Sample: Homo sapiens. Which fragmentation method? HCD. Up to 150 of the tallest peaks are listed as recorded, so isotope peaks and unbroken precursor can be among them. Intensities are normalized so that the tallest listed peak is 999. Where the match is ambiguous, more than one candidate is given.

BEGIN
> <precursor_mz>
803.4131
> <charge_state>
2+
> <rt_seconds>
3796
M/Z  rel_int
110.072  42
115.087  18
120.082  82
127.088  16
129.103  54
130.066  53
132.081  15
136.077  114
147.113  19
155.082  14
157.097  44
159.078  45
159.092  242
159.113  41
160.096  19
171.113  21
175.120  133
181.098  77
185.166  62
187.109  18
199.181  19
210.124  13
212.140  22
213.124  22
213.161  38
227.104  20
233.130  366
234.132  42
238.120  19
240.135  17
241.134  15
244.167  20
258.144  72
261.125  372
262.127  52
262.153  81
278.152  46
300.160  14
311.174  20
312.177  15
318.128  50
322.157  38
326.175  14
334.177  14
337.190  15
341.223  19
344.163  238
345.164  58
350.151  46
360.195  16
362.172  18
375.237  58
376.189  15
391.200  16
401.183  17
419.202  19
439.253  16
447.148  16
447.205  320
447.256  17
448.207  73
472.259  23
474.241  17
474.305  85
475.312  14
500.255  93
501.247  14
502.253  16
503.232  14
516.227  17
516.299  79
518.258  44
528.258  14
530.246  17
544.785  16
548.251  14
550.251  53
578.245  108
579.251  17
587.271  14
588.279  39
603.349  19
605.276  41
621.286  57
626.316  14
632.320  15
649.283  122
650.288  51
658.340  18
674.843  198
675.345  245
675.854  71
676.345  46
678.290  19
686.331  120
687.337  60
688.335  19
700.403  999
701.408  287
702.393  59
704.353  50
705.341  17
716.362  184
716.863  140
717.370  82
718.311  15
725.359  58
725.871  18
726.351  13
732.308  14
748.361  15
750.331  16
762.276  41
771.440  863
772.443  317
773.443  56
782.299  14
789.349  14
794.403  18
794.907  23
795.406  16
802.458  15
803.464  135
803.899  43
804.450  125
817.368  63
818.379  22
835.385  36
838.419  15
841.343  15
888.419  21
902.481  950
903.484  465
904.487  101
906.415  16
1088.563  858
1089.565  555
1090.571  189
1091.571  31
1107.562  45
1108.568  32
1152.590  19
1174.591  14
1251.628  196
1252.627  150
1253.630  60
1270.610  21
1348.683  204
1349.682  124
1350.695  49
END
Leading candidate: VGTPYWMAPEVISR (confidence 0.99)
Observed mass: 1604.812 Da
Peak annotations: {"175.120": "y1 +R", "262.153": "y2 +S", "375.237": "y3 +I", "474.305": "y4 +V", "603.349": "y5 +E", "700.403": "y6 +P", "771.440": "y7 +A", "902.481": "y8 +M", "1088.563": "y9 +W", "544.785": "y9(2+)", "1251.628": "y10 +Y", "626.316": "y10(2+)", "1348.683": "y11 +P", "674.843": "y11(2+)", "725.359": "y12(2+) +T", "157.097": "b2 +VG", "258.144": "b3 +T", "518.258": "b5 +PY", "704.353": "b6 +W", "835.385": "b7 +M", "906.415": "b8 +A", "716.362": "y12-H2O(2+)", "240.135": "b3-H2O", "337.190": "b4-H2O", "500.255": "b5-H2O", "686.331": "b6-H2O", "817.368": "b7-H2O", "888.419": "b8-H2O", "129.103": "a2", "676.345": "a6", "794.403": "precursor-H2O(2+)", "794.907": "precursor-NH3(2+)", "159.078": "internal-GT", "185.166": "internal-VI-CO", "213.161": "internal-VI", "227.104": "internal-PE", "233.130": "internal-PY-CO", "261.125": "internal-PY", "318.128": "internal-WM", "322.157": "internal-YW-CO", "326.175": "internal-PEV", "344.163": "internal-TPY-H2O", "350.151": "internal-YW", "362.172": "internal-TPY", "447.205": "internal-PYW", "548.251": "internal-TPYW", "578.245": "internal-PYWM", "649.283": "internal-PYWMA", "136.077": "imm. Y", "159.092": "imm. W", "160.096": "imm. W 13C", "234.132": "internal-PY-CO 13C", "262.127": "internal-PY 13C", "345.164": "internal-TPY-H2O 13C", "448.207": "internal-PYW 13C", "475.312": "y4 13C", "579.251": "internal-PYWM 13C", "650.288": "internal-PYWMA 13C", "675.345": "y11(2+) 13C", "687.337": "b6-H2O 13C", "688.335": "b6-H2O 13C2", "701.408": "y6 13C", "716.863": "y12-H2O(2+) 13C", "717.370": "y12-H2O(2+) 13C2", "772.443": "y7 13C", "773.443": "y7 13C2", "795.406": "precursor-NH3(2+) 13C", "818.379": "b7-H2O 13C", "903.484": "y8 13C", "904.487": "y8 13C2", "1089.565": "y9 13C", "1090.571": "y9 13C2", "1091.571": "y9 13C3", "1252.627": "y10 13C", "1253.630": "y10 13C2", "1349.682": "y11 13C", "1350.695": "y11 13C2"}